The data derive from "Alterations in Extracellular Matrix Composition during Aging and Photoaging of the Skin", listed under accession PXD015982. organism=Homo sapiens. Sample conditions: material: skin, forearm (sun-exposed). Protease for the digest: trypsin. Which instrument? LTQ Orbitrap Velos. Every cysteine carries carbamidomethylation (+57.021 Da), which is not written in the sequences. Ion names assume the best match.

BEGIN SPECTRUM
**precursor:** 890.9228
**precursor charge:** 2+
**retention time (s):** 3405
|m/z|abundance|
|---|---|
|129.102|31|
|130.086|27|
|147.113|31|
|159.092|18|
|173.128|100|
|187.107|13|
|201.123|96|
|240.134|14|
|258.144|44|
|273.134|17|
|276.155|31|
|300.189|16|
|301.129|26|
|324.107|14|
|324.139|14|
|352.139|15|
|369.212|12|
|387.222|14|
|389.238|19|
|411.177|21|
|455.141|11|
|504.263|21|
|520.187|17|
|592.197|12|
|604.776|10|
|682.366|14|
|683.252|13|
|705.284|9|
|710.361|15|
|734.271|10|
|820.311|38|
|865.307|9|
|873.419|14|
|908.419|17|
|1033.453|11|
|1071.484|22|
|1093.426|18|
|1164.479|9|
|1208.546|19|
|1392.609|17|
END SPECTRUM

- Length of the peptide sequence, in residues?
  Residue count: 14.

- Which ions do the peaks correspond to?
  y1 +K = 147.113 | y2 +E = 276.155 | y3 +I = 389.238 | y4 +D = 504.263 | y7 +CMI = 908.419 | y8 +Y = 1071.484 | y9 +H = 1208.546 | y9(2+) = 604.776 | b2 +SL = 201.123 | b3 +V = 300.189 | b4 +S = 387.222 | b6 +WH = 710.361 | b7 +Y = 873.419 | b8 +C = 1033.453 | b11 +MID = 1392.609 | y1-18 = 129.102 | y1-17 = 130.086 | y2-18 = 258.144 | b4-18 = 369.212 | a2 = 173.128 | a6 = 682.366 | internal VS = 187.107 | internal HY-28 = 273.134 | internal HY = 301.129 | internal SWH = 411.177 | internal YCM = 455.141 | internal CMID = 520.187 | internal HYCM = 592.197 | Imm-W = 159.092

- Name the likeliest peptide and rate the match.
  SLVSWHYCMIDIEK (0.99)

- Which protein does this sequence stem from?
  Desmoplakin (DSP, P15924), residues 546 to 559.